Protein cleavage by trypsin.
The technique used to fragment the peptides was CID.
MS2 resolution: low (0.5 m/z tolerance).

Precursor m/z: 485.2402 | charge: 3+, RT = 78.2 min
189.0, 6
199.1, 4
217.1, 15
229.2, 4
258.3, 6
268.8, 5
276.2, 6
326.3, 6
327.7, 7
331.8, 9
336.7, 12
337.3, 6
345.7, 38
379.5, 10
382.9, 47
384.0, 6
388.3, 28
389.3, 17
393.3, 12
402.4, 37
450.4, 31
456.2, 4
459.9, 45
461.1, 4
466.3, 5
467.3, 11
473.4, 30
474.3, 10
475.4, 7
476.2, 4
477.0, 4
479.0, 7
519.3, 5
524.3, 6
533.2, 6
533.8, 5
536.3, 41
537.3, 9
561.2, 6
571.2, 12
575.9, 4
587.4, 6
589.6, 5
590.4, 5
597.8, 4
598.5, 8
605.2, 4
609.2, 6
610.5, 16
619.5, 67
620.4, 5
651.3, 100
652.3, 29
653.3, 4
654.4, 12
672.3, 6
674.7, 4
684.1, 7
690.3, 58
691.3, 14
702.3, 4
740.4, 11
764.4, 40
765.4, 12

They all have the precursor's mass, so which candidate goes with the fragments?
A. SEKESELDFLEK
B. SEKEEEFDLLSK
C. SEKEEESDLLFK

A
b and y ions matched: 20 for A, 7 for B and 7 for C.

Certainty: confident
Fragment ions: 651.3: y5 | 619.5: y10^2 | 690.3: b6 | 382.9: y6^2 | 459.9: b8^2 | 536.3: y4 | 764.4: y6 | 345.7: b6^2 | 402.4: b7^2 | 652.3: y5+i | 389.3: y3 | 610.5: y10-H2O^2 | 217.1: b2 | 691.3: b6+i | 654.4: b11^2 | 393.3: b7-H2O^2 | 336.7: b6-H2O^2 | 765.4: y6+i | 537.3: y4+i | 561.2: b5 | 189.0: a2 | 276.2: y2 | 672.3: b6-H2O | 519.3: y4-NH3